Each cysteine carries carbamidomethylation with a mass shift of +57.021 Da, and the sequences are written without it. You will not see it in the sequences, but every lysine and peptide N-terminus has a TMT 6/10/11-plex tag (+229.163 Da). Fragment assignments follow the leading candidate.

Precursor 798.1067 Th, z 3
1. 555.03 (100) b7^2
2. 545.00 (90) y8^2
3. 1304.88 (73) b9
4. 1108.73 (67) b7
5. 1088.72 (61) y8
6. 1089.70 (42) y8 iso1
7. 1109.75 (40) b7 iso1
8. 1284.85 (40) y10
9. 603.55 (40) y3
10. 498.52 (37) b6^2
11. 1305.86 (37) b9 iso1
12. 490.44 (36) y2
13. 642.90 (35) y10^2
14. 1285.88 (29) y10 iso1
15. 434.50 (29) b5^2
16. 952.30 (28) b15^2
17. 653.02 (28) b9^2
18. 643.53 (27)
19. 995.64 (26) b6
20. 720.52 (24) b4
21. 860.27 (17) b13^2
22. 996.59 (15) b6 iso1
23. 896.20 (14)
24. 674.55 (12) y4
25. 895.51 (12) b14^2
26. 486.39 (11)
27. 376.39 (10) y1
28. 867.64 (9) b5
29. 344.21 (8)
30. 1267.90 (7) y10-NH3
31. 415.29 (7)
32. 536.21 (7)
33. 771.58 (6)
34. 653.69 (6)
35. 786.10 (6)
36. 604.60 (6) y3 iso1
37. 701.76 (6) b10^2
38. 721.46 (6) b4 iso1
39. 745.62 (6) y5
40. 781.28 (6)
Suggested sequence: VDYIM(+15.99)QLPVPMDAALNK - 0.99
Modified residues: oxidation on M5 | Formula: C102[13C]8H180N22[15N]2O30S2 | Monoisotopic mass: 2391.2948 Da | Mass error: +1.5 ppm | Bonds covered: 11 of 16 | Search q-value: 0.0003 | Protein match: Ubiquitin carboxyl-terminal hydrolase 5 (Usp5, P56399) | Protein positions: 483-499 | Taxon: Mus musculus | Measured neutral mass: 2391.298 Da

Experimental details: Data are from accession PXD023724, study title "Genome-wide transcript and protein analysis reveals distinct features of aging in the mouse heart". The analysed material came from Mus musculus. Experimental condition: strain: Diversity Outbred; material: heart; mixed in run: 10 mice of ages 6, 12 and 18 months, both sexes. The proteins had been digested by trypsin. Instrument: Orbitrap Fusion (fragmentation by CID). Fragment masses are of low resolution, good to about 0.5 m/z.